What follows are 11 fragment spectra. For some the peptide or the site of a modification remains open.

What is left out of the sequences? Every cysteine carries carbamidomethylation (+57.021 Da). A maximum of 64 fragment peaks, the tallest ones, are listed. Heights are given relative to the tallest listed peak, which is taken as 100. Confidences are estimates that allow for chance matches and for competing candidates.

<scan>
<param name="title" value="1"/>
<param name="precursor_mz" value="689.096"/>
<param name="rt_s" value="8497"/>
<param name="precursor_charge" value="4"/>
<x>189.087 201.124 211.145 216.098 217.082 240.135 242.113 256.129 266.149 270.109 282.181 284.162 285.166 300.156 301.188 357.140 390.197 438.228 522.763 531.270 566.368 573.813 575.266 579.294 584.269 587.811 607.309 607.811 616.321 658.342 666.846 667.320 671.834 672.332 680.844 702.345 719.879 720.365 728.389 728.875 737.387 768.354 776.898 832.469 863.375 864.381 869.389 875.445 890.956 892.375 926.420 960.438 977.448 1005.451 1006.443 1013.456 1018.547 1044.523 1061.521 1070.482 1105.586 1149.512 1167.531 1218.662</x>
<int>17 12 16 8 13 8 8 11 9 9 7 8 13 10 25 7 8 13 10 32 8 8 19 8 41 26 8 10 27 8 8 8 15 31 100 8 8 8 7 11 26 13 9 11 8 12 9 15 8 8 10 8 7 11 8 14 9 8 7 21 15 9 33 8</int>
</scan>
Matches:
  QRPGHGLEWIGEILPGSGTTNYNEK: 99%
Explained intensity: 65%
Residues the ladder does not order: Q1-R2, P3-E8, T20-Y22, N23-K25
Fragment ions: 390.197 y3 | 768.354 y6 | 869.389 y7 | 926.420 y8 | 1013.456 y9 | 1070.482 y10 | 1167.531 y11 | 584.269 y11^2 | 285.166 b2 | 875.445 b8 | 438.228 b8^2 | 1061.521 b9 | 531.270 b9^2 | 587.811 b10^2 | 616.321 b11^2 | 680.844 b12^2 | 737.387 b13^2 | 1149.512 y11-H2O | 575.266 y11-H2O^2 | 728.389 b7-H2O | 522.763 b9-NH3^2 | 579.294 b10-NH3^2 | 607.309 b11-H2O^2 | 607.811 b11-NH3^2 | 671.834 b12-H2O^2 | 672.332 b12-NH3^2 | 728.875 b13-NH3^2 | 211.145 LP internal | 216.098 TN internal | 242.113 PGS internal | 300.156 GLE internal

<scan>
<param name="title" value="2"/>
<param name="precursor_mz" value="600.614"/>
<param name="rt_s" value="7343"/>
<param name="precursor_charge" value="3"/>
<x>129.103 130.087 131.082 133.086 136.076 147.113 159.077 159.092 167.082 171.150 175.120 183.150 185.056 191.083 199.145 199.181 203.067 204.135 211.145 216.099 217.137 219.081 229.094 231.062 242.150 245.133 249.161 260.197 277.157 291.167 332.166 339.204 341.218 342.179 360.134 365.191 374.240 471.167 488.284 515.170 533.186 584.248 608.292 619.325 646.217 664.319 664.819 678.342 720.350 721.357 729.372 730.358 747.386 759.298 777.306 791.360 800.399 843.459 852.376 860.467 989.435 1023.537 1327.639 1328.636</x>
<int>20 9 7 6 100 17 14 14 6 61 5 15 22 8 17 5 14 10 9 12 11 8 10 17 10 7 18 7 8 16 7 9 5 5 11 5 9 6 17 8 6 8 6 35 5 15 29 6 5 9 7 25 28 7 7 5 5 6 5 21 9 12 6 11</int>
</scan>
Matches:
  DDSQSMLYLQMNNLK: 99%
Explained intensity: 57%
Residues the ladder does not order: S3-S5, M6-L7
Fragment ions: 147.113 y1 | 260.197 y2 | 374.240 y3 | 488.284 y4 | 619.325 y5 | 747.386 y6 | 860.467 y7 | 1023.537 y8 | 231.062 b2 | 533.186 b5 | 777.306 b7 | 129.103 y1-H2O | 130.087 y1-NH3 | 730.358 y6-NH3 | 515.170 b5-H2O | 646.217 b6-H2O | 759.298 b7-H2O | 203.067 a2 | 191.083 SM-CO internal | 216.099 SQ internal | 217.137 ML-CO internal | 219.081 SM internal | 229.094 NN internal | 242.150 LQ internal | 245.133 ML internal | 249.161 LY-CO internal | 277.157 LY internal | 332.166 SML internal | 342.179 NNL internal | 360.134 MNN internal | 136.076 Imm-Y

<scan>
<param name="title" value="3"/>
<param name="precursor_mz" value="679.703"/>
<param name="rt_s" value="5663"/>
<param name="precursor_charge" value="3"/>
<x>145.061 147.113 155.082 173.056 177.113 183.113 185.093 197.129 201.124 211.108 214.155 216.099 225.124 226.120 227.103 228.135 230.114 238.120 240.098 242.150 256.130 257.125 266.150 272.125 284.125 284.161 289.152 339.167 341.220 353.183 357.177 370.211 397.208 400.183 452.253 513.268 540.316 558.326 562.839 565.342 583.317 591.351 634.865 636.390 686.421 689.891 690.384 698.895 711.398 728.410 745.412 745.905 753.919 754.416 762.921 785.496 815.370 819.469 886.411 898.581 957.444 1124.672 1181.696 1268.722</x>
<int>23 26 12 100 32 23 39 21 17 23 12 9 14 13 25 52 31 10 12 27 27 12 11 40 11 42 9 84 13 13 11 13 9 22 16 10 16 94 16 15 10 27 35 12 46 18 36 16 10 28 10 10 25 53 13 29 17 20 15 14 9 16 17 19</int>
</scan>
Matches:
  [Acetyl]-EVQLQESGPELVKPGASVK: 90%
Explained intensity: 34%
Residues the ladder does not order: E1-E6, P9-E10, P14-V18
Fragment ions: 147.113 y1 | 558.326 y6 | 686.421 y7 | 785.496 y8 | 898.581 y9 | 1124.672 y11 | 562.839 y11^2 | 1181.696 y12 | 591.351 y12^2 | 1268.722 y13 | 634.865 y13^2 | 540.316 y6-H2O | 690.384 y14-H2O^2 | 754.416 y15-H2O^2 | 216.099 GAS internal | 226.120 PGA internal | 284.125 GPE internal | 341.220 VQL internal | 370.211 QLQ internal | 397.208 GPEL internal

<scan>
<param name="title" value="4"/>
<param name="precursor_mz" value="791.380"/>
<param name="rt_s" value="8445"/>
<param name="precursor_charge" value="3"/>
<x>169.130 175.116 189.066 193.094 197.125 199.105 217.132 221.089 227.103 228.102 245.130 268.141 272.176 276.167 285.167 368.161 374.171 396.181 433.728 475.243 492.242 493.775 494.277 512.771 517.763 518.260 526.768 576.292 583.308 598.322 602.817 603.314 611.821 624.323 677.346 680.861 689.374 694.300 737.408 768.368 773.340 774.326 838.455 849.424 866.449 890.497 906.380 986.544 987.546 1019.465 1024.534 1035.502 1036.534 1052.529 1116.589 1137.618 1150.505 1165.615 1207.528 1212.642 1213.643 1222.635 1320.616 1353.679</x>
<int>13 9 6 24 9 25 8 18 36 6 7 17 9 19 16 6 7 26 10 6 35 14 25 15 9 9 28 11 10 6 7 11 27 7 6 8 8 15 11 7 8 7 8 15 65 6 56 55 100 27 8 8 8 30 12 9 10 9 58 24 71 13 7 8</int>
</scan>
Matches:
  QRPGQGLEWIGMIDPSDSETR: 99%
Explained intensity: 52%
Residues the ladder does not order: Q1-R2, P3-G6, S16-D17, S18-E19, T20-R21
Fragment ions: 276.167 y2 | 492.242 y4 | 694.300 y6 | 396.181 y7^2 | 906.380 y8 | 1019.465 y9 | 1150.505 y10 | 1207.528 y11 | 1320.616 y12 | 285.167 b2 | 624.323 b6 | 737.408 b7 | 866.449 b8 | 433.728 b8^2 | 1052.529 b9 | 526.768 b9^2 | 1165.615 b10 | 583.308 b10^2 | 1222.635 b11 | 611.821 b11^2 | 1353.679 b12 | 677.346 b12^2 | 773.340 y7-H2O | 774.326 y7-NH3 | 268.141 b2-NH3 | 849.424 b8-NH3 | 1035.502 b9-NH3 | 517.763 b9-H2O^2 | 518.260 b9-NH3^2 | 602.817 b11-H2O^2 | 603.314 b11-NH3^2 | 838.455 a8 | 1024.534 a9 | 1137.618 a10

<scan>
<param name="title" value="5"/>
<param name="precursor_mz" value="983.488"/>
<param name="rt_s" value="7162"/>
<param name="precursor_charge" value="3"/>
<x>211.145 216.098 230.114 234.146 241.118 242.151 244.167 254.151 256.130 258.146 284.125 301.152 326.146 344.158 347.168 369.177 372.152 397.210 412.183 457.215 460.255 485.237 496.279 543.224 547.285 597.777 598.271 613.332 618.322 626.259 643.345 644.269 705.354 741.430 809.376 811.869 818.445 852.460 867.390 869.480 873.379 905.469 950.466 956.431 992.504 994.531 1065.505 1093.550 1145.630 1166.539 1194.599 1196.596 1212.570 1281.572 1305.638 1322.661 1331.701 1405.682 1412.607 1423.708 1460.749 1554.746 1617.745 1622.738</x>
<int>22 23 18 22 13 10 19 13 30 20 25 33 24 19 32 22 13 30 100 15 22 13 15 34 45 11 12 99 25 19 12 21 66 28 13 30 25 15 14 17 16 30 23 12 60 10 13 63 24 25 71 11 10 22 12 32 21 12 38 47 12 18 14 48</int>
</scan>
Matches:
  SSQSIVHSNGNTYLEWYLQKPGQSPK: 90%
Explained intensity: 19%
Residues the ladder does not order: S1-T12, Y13-L14, Y17-L18, P21-S24, P25-K26
Fragment ions: 244.167 y2 | 613.332 y6 | 741.430 y7 | 869.480 y8 | 1145.630 y10 | 1331.701 y11 | 1460.749 y12 | 1212.570 b12 | 1617.745 b15 | 809.376 b15^2 | 852.460 y8-NH3 | 372.152 b4-H2O | 485.237 b5-H2O | 597.777 b12-H2O^2 | 598.271 b12-NH3^2

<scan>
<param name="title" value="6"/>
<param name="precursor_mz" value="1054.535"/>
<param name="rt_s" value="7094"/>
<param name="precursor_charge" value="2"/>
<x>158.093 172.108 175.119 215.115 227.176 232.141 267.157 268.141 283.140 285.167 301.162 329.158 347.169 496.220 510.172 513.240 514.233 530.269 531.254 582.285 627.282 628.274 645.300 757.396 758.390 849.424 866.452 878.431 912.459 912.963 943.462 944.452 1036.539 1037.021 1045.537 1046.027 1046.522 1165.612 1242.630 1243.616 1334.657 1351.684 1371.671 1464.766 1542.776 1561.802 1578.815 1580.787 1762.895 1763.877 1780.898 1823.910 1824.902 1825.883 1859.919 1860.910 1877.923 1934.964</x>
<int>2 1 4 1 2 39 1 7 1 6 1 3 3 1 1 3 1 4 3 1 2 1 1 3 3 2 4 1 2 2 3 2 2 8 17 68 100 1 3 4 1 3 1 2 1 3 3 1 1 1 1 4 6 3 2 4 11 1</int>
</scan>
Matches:
  QRPGQGLEWIGEINPSNGR: 99%
Explained intensity: 83%
Residues the ladder does not order: Q1-R2, P3-L7, W9-I10, G11-E12, P15-S16
Fragment ions: 175.119 y1 | 232.141 y2 | 530.269 y5 | 757.396 y7 | 943.462 y9 | 1242.630 y11 | 1371.671 y12 | 1823.910 y17 | 912.459 y17^2 | 285.167 b2 | 866.452 b8 | 1165.612 b10 | 1351.684 b12 | 1464.766 b13 | 1578.815 b14 | 1762.895 b16 | 158.093 y1-NH3 | 215.115 y2-NH3 | 329.158 y3-NH3 | 513.240 y5-NH3 | 627.282 y6-NH3 | 267.157 b2-H2O | 268.141 b2-NH3 | 849.424 b8-NH3 | 1334.657 b12-NH3 | 1859.919 b17-NH3 | 1045.537 p-H2O^2 | 1046.027 p-NH3^2 | 283.140 PGQ internal | 912.963 y17^2+i | 1046.522 p-NH3^2+i | 1824.902 y17+i

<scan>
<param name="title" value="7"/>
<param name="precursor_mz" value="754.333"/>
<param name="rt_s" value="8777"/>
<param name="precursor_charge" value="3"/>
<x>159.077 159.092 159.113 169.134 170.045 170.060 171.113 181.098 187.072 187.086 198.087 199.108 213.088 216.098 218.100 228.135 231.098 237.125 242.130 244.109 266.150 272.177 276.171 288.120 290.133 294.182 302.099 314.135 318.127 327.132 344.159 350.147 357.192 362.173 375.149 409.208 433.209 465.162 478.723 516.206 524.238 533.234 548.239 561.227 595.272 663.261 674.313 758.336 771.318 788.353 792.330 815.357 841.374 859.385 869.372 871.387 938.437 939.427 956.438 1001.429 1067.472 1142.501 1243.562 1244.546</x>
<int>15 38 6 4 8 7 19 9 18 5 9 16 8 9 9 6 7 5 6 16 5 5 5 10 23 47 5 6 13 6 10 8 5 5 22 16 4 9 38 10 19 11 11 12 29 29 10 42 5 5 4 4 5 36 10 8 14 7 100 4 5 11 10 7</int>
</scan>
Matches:
  WMGWINTETGEPTYADDFK: 99%
Explained intensity: 83%
Residues the ladder does not order: W1-M2, T7-T9, G10-E11, F18-K19
Fragment ions: 294.182 y2 | 409.208 y3 | 524.238 y4 | 595.272 y5 | 758.336 y6 | 859.385 y7 | 956.438 y8 | 478.723 y8^2 | 1142.501 y10 | 318.127 b2 | 375.149 b3 | 561.227 b4 | 674.313 b5 | 788.353 b6 | 276.171 y2-H2O | 841.374 y7-H2O | 1067.472 y9-H2O | 871.387 b7-H2O | 1001.429 b8-NH3 | 290.133 a2 | 533.234 a4 | 159.077 TG internal | 171.113 PT-CO internal | 181.098 PT-H2O internal | 187.072 GE internal | 198.087 NT-H2O internal | 199.108 PT internal | 213.088 TE-H2O internal | 216.098 NT internal | 228.135 IN internal | 231.098 TE internal | 244.109 GW internal | 288.120 ETG internal | 302.099 ADD internal | 344.159 PTY-H2O internal | 357.192 GWI internal | 362.173 PTY internal | 433.209 PTYA internal | 465.162 YADD internal | 548.239 PTYAD internal | 663.261 PTYADD internal | 159.092 Imm-W

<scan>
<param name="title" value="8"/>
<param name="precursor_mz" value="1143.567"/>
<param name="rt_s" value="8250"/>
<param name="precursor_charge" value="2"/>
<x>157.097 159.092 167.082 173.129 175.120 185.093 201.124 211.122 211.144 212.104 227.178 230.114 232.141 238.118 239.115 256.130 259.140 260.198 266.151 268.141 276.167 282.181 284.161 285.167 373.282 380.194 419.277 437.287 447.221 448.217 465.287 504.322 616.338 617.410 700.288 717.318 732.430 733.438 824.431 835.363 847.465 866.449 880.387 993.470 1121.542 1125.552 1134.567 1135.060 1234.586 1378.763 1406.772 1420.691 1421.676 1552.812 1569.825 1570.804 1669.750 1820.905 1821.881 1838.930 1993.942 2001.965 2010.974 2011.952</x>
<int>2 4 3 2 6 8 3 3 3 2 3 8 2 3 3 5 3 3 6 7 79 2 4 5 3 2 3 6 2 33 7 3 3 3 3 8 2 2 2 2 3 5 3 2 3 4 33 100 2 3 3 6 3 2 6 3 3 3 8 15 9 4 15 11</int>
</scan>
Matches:
  QRPGQGLEWIGAIYPGDGDTR: 99%
Explained intensity: 73%
Residues the ladder does not order: Q1-R2, P3-E8, W9-I10, G11-A12, P15-D17, G18-D19
Fragment ions: 175.120 y1 | 276.167 y2 | 448.217 y4 | 717.318 y7 | 880.387 y8 | 993.470 y9 | 1121.542 y11 | 1420.691 y13 | 2001.965 y19 | 285.167 b2 | 866.449 b8 | 1406.772 b13 | 1569.825 b14 | 1838.930 b17 | 2010.974 b19 | 259.140 y2-NH3 | 700.288 y7-NH3 | 268.141 b2-NH3 | 1552.812 b14-NH3 | 1820.905 b17-H2O | 1821.881 b17-NH3 | 1993.942 b19-NH3 | 1378.763 a13 | 1134.567 p-H2O^2 | 1135.060 p-NH3^2 | 159.092 Imm-W

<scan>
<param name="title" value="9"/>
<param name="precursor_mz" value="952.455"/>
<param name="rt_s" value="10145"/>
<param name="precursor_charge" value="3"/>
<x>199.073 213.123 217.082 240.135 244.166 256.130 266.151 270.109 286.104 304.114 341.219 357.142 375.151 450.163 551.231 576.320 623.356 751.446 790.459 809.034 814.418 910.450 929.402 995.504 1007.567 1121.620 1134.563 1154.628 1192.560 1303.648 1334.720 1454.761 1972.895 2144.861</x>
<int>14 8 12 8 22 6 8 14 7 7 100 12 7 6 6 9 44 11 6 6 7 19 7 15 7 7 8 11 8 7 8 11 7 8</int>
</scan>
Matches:
  ASESVDNYGISFMNWFQQKPGQPPK: 90%
Explained intensity: 72%
Residues the ladder does not order: A1-S4, V5-Y8, G9-I10, S11-M13, N14-W15, P20-Q22, P24-K25
Fragment ions: 244.166 y2 | 341.219 y3 | 623.356 y6 | 751.446 y7 | 1007.567 y9 | 1154.628 y10 | 1454.761 y12 | 910.450 y15^2 | 995.504 y17^2 | 375.151 b4 | 270.109 b3-H2O | 357.142 b4-H2O | 199.073 SE-H2O internal | 217.082 SE internal | 286.104 SES-H2O internal | 304.114 SES internal | 450.163 DNYG internal

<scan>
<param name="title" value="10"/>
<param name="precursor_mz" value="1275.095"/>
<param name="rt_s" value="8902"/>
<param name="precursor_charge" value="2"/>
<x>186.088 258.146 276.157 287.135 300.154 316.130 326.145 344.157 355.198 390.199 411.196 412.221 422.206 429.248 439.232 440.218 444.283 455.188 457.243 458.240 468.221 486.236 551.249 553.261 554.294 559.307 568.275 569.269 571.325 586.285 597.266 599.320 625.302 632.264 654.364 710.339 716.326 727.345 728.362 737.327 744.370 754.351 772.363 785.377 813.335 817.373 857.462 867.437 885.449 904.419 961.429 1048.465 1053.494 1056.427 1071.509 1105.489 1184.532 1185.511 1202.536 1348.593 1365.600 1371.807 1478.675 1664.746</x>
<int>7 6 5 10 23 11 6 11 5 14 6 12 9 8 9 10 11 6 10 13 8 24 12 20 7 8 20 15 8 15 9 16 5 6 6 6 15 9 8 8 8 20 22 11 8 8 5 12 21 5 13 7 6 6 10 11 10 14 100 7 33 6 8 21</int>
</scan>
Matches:
  TGQGLEWIGEIYPGSGSTYYNEK: 99%
Explained intensity: 69%
Residues the ladder does not order: T1-Q3, G9-E10, G16-S17, E22-K23
Fragment ions: 276.157 y2 | 390.199 y3 | 553.261 y4 | 716.326 y5 | 817.373 y6 | 961.429 y8 | 1048.465 y9 | 1105.489 y10 | 1202.536 y11 | 1365.600 y12 | 1478.675 y13 | 1664.746 y15 | 287.135 b3 | 344.157 b4 | 457.243 b5 | 586.285 b6 | 772.363 b7 | 885.449 b8 | 1071.509 b10 | 258.146 y2-H2O | 1184.532 y11-H2O | 1185.511 y11-NH3 | 326.145 b4-H2O | 439.232 b5-H2O | 440.218 b5-NH3 | 568.275 b6-H2O | 754.351 b7-H2O | 867.437 b8-H2O | 1053.494 b10-H2O | 429.248 a5 | 744.370 a7 | 186.088 GQ internal | 300.154 GLE internal | 316.130 EW internal | 486.236 GLEW internal

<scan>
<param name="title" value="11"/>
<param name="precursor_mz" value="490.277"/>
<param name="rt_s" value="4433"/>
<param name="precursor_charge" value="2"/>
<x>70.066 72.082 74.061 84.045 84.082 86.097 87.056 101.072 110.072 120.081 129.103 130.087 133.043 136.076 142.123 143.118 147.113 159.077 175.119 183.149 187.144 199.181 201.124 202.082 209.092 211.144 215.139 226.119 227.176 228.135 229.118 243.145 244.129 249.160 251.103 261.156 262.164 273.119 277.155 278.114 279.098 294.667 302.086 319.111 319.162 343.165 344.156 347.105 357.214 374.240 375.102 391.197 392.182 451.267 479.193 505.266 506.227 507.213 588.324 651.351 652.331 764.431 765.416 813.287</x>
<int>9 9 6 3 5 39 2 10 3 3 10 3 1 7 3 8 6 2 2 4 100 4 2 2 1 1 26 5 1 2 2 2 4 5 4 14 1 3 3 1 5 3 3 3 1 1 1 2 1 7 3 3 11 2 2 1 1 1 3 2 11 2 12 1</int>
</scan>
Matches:
  TLLFETQK: 55%
Fragment ions: 147.113 y1 | 505.266 y4 | 652.331 y5 | 765.416 y6 | 215.139 b2 | 129.103 y1-H2O | 130.087 y1-NH3 | 244.129 y4-H2O^2 | 74.061 a1 | 187.144 a2 | 199.181 LL-CO internal | 227.176 LL internal | 506.227 FETQ internal | 84.045 Imm-E-H2O | 84.082 Imm-K-NH3 | 86.097 Imm-L/I | 101.072 Imm-Q | 120.081 Imm-F

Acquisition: Proteins were digested with trypsin. Measured on Q Exactive HF (HCD).